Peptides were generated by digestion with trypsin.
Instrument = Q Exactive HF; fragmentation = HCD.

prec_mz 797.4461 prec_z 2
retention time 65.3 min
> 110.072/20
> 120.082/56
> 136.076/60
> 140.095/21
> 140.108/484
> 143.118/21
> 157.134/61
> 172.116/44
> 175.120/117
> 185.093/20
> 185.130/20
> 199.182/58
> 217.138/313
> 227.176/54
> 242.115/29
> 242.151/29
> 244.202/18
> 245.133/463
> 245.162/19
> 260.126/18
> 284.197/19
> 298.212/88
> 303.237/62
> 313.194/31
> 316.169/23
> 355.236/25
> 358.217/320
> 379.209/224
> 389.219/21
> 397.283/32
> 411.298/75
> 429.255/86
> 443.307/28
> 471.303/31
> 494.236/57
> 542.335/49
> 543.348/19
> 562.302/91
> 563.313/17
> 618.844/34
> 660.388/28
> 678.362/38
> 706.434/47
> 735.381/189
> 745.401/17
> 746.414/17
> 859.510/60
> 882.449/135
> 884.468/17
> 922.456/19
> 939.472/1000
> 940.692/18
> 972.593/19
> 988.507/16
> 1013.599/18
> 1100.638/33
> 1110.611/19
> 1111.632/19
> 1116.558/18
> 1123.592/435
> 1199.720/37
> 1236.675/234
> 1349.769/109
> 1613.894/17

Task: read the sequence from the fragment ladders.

Converting the precursor at m/z 797.4461 (2+) to neutral mass gives 1592.878 Da.

y series (read from the C-terminus; start 19.018, water plus a proton):
y1 175.120: +156.102 = R
y3 379.209: +204.089 = a gap, perhaps F + G
y4 494.236: +115.027 = D
y 678.362: +184.126 = a gap, perhaps A + L/I
y 735.381: +57.019 = G
y 882.449: +147.068 = F
y 939.472: +57.023 = G
y 1123.592: +184.120 = a gap, perhaps A + L/I
y 1236.675: +113.083 = L/I
y 1349.769: +113.094 = L/I
From the final y ion to the full peptide (MH+): 244.12 = a gap, perhaps F + P, or L/I + M

The b ions, taken from the N-terminus, build up from a proton (1.007):
b2 245.133: +244.126 = a gap, perhaps F + P, or L/I + M
b3 358.217: +113.084 = L/I
b4 471.303: +113.086 = L/I
b 859.510: +388.207 = a gap, left open

The steps fix [gap 244.126]LL[gap 184.120]GFG[gap 184.126]D[gap 204.089]R, where a mass stands for residues that they leave open. Leu and Ile weigh the same, so both are written L.

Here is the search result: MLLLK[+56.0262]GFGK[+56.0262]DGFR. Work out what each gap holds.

ML accounts for the 244.126 gap (calc. 244.125).
K[+56.0262] accounts for the 184.120 gap (calc. 184.121).
K[+56.0262] accounts for the 184.126 gap (calc. 184.121).
GF accounts for the 204.089 gap (calc. 204.090).
Calculated mass 1592.875 Da; observed 1592.878 Da.

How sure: 0.90
Peak annotations:
ion	m/z
F immonium	120.082
y1	175.120
internal-LL-CO	199.182
a2	217.138
internal-LL	227.176
internal-K[+56.0262]G	242.151
b2	245.133
internal-LK[+56.0262]	298.212
internal-LK[+56.0262]G	355.236
b3	358.217
y3	379.209
internal-K[+56.0262]GF	389.219
internal-LLK[+56.0262]	411.298
a4	443.307
b4	471.303
y4	494.236
y9^2	562.302
y10^2	618.844
y5	678.362
y6	735.381
b7	859.510
y7	882.449
y8-NH3	922.456
y8	939.472
y9	1123.592
y10	1236.675
y11	1349.769